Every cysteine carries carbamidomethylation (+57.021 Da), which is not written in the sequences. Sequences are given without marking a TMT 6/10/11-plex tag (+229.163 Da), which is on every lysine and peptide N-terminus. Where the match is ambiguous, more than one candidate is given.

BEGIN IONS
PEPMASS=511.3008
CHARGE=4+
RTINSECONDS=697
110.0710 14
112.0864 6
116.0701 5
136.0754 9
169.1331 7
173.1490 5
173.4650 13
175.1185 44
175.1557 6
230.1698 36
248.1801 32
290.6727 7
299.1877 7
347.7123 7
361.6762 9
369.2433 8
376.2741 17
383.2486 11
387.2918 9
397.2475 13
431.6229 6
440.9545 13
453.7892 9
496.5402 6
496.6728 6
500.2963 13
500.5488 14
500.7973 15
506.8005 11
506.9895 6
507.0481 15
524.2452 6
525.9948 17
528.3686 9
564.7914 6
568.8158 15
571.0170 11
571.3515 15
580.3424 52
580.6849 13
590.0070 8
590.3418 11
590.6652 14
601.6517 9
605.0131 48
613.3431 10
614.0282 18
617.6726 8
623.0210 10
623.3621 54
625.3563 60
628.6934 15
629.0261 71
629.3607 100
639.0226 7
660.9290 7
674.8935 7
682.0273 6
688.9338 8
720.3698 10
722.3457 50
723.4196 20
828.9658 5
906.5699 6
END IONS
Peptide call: no peptide assigned
Neutral mass: 2041.174 Da

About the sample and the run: The sample was sourced from Thermochaetoides thermophila. Conditions of this sample: strain: CGMCC 3.17990; material: mycelium; medium: CCM medium; time: 3 days growth; temperature: 30, 50 and 55 °C mixed in one TMT set; fraction: 11. Peptides were generated by digestion with trypsin. Spectra were recorded on Q Exactive Plus using HCD fragmentation.